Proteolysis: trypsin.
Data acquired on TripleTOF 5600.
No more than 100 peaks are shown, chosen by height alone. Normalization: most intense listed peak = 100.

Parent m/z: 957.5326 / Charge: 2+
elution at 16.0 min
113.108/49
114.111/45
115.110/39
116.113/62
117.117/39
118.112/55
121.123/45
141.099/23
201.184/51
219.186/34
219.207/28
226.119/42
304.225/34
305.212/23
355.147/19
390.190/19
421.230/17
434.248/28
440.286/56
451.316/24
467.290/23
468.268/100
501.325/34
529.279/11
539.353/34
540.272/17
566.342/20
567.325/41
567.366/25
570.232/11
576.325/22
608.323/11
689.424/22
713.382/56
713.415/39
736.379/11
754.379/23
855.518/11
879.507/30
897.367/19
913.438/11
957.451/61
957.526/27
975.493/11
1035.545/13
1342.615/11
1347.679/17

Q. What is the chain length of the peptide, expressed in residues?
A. A total of 11 residues.

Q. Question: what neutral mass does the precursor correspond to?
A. Result 1913.051 Da; calc: (m/z − 1.00728) × 2.

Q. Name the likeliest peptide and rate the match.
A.
- (+304.21)-YVPQQDALEDK(+304.21)	firm, 99%

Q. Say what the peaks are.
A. [(451.32, "y1 +K(+304.21)"), (566.34, "y2 +D"), (879.51, "y5 +ALE"), (1347.68, "y9"), (468.27, "b1 +(+304.21)-Y"), (1035.55, "b6"), (440.29, "a1"), (539.35, "a2"), (957.53, "prec^2"), (305.21, "cleaved tag"), (113.11, "tag reporter"), (114.11, "tag reporter"), (115.11, "tag reporter"), (116.11, "tag reporter"), (117.12, "tag reporter"), (118.11, "tag reporter")]

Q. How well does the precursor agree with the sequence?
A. The theoretical value, m/z 957.5251, yields a relative error of +7.9 ppm.

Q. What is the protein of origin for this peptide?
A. FERM, ARHGEF and pleckstrin domain-containing protein 1 (Farp1, F1LYQ8), residues 185 to 195.

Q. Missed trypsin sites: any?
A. None were missed.